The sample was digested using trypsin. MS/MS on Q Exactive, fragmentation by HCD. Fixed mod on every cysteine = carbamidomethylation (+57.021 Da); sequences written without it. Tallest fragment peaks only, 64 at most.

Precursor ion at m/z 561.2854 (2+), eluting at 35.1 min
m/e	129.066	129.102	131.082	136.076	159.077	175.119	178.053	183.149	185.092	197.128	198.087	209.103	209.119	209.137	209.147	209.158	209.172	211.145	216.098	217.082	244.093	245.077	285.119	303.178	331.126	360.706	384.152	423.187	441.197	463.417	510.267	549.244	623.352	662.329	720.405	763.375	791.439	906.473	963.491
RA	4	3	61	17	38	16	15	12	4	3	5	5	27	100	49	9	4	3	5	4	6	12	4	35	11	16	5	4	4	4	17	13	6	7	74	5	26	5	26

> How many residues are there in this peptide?
Residue count: 11.

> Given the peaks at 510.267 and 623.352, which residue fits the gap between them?
The gap equals 113.085 and corresponds to leucine or isoleucine (L/I), which has a residue mass of 113.084.

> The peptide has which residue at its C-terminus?
Arginine, symbol R.

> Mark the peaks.
175.12 is y1 +R | 510.27 is y4 +SFT | 623.35 is y5 +L | 720.41 is y6 +P | 360.71 is y6²⁺ | 791.44 is y7 +A | 906.47 is y8 +D | 963.49 is y9 +G | 159.08 is b2 +SA | 216.10 is b3 +G | 331.13 is b4 +D | 303.18 is y5-H2O²⁺ | 198.09 is b3-H2O | 384.15 is b5-H2O | 131.08 is a2 | 129.07 is int. AG | 183.15 is int. PL-CO | 211.15 is int. PL | 244.09 is int. AGD

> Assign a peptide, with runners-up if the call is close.
SAGDAPLSFTR
How sure: 99%

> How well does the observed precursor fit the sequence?
+4.4 ppm, based on a calculated m/z of 561.2829.

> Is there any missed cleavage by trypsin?
None present.